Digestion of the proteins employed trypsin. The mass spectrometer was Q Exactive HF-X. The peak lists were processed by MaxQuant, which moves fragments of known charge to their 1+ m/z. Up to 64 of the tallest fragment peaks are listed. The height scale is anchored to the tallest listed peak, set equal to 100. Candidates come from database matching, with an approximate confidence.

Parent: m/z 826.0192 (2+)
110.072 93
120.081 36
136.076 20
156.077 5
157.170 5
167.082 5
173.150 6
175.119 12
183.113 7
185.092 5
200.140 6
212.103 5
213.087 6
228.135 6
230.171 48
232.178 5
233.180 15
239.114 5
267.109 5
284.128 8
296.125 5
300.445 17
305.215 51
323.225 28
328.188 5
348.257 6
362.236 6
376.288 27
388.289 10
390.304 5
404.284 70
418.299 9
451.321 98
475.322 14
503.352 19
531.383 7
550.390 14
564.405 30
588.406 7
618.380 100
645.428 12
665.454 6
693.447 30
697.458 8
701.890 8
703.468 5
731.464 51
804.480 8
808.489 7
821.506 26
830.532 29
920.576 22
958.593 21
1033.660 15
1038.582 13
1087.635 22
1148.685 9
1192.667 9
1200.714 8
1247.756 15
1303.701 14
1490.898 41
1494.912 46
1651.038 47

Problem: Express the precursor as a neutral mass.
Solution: The calculation (m/z − 1.00728) × 2 returns 1650.024 Da.

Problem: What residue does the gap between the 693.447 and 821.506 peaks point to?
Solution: The gap comes to 128.059. The residue that fits is glutamine (Q), residue mass 128.059.

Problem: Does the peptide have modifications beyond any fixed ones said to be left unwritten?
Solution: Modified: yes (a TMTpro tag on the N-terminus and a TMTpro tag on K9).

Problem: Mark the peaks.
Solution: 451.321 y(1) | 564.405 y(2) | 693.447 y(3) | 821.506 y(4) | 920.576 y(5) | 1033.660 y(6) | 1148.685 y(7) | 1247.756 y(8) | 404.284 b(1) | 503.352 b(2) | 618.380 b(3) | 731.464 b(4) | 830.532 b(5) | 958.593 b(6) | 1087.635 b(7) | 1200.714 b(8) | 804.480 y(4)-NH3 | 376.288 a(1) | 703.468 a(4) | 1651.038 prec | 200.140 int VQ-CO | 228.135 int VQ | 328.188 int VDI | 305.215 cleaved tag

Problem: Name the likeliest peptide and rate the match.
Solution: {"[+304.2071]-VVDIVQELK[+304.2071]": "99%"}